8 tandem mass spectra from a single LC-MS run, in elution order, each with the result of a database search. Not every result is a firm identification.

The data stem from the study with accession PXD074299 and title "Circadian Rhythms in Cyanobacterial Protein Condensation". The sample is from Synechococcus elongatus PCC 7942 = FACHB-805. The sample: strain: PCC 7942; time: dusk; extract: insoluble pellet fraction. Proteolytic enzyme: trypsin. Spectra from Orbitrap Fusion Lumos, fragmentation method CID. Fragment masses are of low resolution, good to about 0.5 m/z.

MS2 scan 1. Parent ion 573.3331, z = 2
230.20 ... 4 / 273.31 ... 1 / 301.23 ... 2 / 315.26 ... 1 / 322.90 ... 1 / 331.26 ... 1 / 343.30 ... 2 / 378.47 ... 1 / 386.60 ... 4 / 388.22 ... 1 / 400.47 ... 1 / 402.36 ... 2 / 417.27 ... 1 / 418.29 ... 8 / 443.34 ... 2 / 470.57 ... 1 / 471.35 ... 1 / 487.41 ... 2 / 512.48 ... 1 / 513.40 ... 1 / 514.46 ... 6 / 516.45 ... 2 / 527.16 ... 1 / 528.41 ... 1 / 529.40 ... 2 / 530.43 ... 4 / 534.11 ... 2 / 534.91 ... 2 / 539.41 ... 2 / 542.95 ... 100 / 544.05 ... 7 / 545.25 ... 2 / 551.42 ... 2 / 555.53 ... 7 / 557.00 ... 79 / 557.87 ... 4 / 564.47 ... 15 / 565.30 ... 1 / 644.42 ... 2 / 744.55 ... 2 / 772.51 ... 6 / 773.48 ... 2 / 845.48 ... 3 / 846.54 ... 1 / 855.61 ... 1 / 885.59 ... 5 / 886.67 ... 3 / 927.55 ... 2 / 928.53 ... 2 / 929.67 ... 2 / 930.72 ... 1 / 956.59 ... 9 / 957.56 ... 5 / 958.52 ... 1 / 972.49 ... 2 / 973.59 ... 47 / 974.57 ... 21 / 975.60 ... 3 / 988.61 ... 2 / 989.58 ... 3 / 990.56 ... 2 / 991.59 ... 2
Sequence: (+229.16)-TAAEAAARR, about even
Identified fragments: 564.47 is prec-H2O++

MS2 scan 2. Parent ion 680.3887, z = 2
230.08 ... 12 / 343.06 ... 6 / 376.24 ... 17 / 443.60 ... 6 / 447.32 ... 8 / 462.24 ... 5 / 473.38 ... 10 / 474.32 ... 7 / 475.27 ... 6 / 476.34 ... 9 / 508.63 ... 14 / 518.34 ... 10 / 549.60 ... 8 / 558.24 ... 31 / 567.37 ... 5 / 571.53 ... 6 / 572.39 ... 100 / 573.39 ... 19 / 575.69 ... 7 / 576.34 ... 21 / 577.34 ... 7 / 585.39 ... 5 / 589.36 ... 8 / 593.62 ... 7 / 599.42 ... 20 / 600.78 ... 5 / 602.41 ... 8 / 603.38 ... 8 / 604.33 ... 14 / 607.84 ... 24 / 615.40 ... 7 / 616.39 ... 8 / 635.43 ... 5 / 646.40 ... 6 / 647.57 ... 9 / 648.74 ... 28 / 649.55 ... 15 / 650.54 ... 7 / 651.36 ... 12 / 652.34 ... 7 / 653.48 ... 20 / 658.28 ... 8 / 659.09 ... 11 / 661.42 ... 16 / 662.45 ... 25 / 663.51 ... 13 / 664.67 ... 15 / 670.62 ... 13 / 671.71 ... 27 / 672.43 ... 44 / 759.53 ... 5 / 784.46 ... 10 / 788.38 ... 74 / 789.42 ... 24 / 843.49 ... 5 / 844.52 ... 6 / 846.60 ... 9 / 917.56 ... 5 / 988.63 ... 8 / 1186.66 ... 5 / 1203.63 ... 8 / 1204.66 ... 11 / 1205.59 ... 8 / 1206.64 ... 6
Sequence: (+229.16)-TMNPDPVK(+229.16), highly likely
Identified fragments: 376.24 is y1+, 462.24 is b2+, 558.24 is b3-H2O+, 572.39 is y3+, 573.39 is y3+ isotope, 576.34 is b3+, 577.34 is b3+ isotope, 671.71 is prec-H2O++, 784.46 is y5+, 788.38 is b5+, 789.42 is b5+ isotope

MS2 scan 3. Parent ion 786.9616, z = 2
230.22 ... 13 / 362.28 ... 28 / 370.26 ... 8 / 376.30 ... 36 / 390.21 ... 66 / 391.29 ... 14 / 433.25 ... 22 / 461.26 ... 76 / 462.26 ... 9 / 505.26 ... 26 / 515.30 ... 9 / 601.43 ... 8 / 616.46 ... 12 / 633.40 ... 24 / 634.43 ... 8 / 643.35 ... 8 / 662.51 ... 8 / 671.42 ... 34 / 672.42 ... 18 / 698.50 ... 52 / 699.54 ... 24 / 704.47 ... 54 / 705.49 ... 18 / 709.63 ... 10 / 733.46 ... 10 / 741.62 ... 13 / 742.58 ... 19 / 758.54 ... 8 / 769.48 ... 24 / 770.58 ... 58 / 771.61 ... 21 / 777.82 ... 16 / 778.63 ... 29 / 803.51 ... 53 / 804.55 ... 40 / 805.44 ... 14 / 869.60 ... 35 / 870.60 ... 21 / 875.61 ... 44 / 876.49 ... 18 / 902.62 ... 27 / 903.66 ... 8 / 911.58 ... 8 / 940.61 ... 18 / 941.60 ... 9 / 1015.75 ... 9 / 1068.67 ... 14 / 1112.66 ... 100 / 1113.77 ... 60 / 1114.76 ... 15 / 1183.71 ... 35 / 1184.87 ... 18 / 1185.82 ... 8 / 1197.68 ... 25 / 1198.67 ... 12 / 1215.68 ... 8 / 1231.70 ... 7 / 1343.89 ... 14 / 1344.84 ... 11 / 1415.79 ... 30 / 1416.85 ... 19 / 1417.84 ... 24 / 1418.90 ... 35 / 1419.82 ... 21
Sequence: (+229.16)-C(+57.02)APLVVAQEK(+229.16), almost certain
Identified fragments: 362.28 is a1+, 376.30 is y1+, 390.21 is b1+, 391.29 is b1+ isotope, 433.25 is a2+, 461.26 is b2+, 462.26 is b2+ isotope, 505.26 is y2+, 616.46 is y3-NH3+, 633.40 is y3+, 634.43 is y3+ isotope, 643.35 is a4+, 671.42 is b4+, 672.42 is b4+ isotope, 704.47 is y4+, 705.49 is y4+ isotope, 770.58 is b5+, 771.61 is b5+ isotope, 777.82 is prec-H2O++, 803.51 is y5+, 869.60 is b6+, 870.60 is b6+ isotope, 902.62 is y6+, 903.66 is y6+ isotope, 940.61 is b7+, 941.60 is b7+ isotope, 1015.75 is y7+, 1068.67 is b8+, 1112.66 is y8+, 1113.77 is y8+ isotope, 1183.71 is y9+, 1184.87 is y9+ isotope, 1197.68 is b9+, 1198.67 is b9+ isotope

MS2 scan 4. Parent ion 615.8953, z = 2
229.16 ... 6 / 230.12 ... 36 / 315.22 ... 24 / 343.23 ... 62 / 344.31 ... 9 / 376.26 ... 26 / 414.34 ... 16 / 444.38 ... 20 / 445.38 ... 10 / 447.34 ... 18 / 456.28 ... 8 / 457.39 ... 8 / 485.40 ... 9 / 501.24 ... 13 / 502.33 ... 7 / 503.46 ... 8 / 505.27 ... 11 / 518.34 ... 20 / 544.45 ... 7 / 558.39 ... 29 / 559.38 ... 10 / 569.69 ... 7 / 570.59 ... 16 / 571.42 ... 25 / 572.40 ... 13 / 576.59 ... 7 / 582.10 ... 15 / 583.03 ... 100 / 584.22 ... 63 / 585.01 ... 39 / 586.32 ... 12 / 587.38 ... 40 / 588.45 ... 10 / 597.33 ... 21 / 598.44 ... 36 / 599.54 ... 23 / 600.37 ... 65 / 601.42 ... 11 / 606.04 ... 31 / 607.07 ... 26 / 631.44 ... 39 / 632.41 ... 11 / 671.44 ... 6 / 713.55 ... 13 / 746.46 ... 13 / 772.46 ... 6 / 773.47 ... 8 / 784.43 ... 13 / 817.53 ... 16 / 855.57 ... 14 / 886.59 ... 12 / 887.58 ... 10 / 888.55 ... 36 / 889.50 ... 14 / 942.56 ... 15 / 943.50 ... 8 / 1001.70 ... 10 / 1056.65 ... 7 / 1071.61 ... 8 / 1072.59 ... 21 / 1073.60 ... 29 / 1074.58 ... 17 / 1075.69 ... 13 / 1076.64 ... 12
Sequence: (+229.16)-LAAN(+0.98)LAAK(+229.16), almost certain
Identified fragments: 315.22 is a1+, 343.23 is b1+, 376.26 is y1+, 414.34 is b2+, 447.34 is y2+, 457.39 is a3+, 485.40 is b3+, 518.34 is y3+, 600.37 is b4+, 601.42 is b4+ isotope, 631.44 is y4+, 632.41 is y4+ isotope, 713.55 is b5+, 746.46 is y5+, 784.43 is b6+, 817.53 is y6+, 855.57 is b7+, 888.55 is y7+, 889.50 is y7+ isotope

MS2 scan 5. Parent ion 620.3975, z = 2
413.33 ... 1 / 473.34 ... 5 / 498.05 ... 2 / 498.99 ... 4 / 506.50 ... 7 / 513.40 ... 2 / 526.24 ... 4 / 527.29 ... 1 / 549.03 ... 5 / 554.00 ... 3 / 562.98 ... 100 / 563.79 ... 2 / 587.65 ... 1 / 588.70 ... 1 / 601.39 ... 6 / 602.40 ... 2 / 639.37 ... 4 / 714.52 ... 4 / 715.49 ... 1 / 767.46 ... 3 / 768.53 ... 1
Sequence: VAELLIQK(+229.16)P, almost certain
Identified fragments: 473.34 is y2+, 526.24 is b5+, 527.29 is b5+ isotope, 562.98 is b8++, 601.39 is y3+, 602.40 is y3+ isotope, 639.37 is b6+, 714.52 is y4+, 715.49 is y4+ isotope, 767.46 is b7+, 768.53 is b7+ isotope

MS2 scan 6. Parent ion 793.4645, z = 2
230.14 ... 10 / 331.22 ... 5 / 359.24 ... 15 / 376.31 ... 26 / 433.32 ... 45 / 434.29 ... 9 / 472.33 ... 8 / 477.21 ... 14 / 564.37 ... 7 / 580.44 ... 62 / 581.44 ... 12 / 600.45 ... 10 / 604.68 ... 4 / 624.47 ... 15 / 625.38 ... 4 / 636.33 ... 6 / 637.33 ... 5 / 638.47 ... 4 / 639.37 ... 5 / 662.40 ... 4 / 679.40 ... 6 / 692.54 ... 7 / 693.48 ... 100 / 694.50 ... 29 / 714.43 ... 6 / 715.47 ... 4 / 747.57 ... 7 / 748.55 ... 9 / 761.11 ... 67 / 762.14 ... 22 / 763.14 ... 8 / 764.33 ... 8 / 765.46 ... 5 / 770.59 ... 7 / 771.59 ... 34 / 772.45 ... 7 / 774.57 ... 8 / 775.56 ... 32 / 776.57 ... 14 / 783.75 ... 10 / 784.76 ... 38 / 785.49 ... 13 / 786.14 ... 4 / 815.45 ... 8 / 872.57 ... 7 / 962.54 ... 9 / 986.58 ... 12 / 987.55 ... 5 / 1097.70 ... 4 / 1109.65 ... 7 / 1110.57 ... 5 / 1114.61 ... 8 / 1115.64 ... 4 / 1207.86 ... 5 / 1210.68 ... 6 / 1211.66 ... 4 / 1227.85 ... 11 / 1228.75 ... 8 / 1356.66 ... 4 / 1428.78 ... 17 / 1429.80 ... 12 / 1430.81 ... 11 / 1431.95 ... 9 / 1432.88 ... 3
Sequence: unidentified

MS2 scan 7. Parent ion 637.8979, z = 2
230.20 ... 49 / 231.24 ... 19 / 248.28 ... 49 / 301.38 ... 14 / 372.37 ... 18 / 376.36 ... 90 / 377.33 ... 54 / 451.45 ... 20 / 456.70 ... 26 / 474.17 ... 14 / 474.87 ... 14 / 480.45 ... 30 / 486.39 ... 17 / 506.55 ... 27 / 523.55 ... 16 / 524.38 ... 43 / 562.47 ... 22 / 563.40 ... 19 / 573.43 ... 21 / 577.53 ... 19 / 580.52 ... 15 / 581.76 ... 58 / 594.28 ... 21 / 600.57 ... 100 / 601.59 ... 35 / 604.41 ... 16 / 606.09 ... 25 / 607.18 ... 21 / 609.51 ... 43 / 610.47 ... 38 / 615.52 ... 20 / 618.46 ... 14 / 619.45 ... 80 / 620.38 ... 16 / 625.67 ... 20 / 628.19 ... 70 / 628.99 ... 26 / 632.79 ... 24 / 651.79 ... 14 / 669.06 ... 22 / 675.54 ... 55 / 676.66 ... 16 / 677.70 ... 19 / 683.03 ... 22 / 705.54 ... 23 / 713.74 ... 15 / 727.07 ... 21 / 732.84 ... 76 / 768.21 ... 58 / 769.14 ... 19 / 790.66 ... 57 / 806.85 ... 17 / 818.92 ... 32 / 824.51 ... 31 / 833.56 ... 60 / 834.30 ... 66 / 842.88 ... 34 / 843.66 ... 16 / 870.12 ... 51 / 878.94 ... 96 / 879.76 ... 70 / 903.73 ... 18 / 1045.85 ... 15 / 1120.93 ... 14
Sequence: (+229.16)-AALDLWK(+229.16), more likely than not
Identified fragments: 301.38 is b1+, 372.37 is b2+, 376.36 is y1+, 562.47 is y2+, 600.57 is b4+, 601.59 is b4+ isotope, 675.54 is y3+, 676.66 is y3+ isotope, 713.74 is b5+, 790.66 is y4+, 903.73 is y5+

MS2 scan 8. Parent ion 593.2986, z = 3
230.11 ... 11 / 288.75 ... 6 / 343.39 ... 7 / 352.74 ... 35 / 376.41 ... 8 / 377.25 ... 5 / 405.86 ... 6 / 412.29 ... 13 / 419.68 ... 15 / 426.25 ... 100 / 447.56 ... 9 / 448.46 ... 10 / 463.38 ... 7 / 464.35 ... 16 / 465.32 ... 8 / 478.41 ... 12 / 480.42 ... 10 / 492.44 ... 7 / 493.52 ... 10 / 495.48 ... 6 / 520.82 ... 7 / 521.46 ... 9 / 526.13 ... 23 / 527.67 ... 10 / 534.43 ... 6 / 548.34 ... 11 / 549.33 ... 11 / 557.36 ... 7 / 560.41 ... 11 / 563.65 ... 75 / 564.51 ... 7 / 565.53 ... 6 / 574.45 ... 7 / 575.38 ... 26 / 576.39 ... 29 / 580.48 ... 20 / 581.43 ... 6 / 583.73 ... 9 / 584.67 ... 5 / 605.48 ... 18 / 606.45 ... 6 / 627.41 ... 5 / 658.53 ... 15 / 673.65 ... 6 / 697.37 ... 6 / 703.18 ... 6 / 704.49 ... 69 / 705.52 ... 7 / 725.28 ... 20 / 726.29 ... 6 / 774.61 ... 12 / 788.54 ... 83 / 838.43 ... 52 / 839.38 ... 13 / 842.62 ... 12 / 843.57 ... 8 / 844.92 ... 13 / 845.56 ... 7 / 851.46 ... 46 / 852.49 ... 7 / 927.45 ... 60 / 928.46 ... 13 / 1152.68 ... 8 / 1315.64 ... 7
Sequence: (+229.16)-AFQQFP(+15.99)GMYPYLA, more likely than not; or (+229.16)-AFQQFPGM(+15.99)YPYLA, less likely
The site of the modification is ambiguous.
Identified fragments for the first candidate: 352.74 is b4++, 426.25 is b5++, 448.46 is b2+, 463.38 is y4+, 548.34 is a3+, 576.39 is b3+, 658.53 is b9++, 704.49 is b4+, 705.52 is b4+ isotope, 788.54 is b11++, 844.92 is b12++, 851.46 is b5+, 852.49 is b5+ isotope, 927.45 is y8+, 928.46 is y8+ isotope, 1152.68 is b8+, 1315.64 is b9+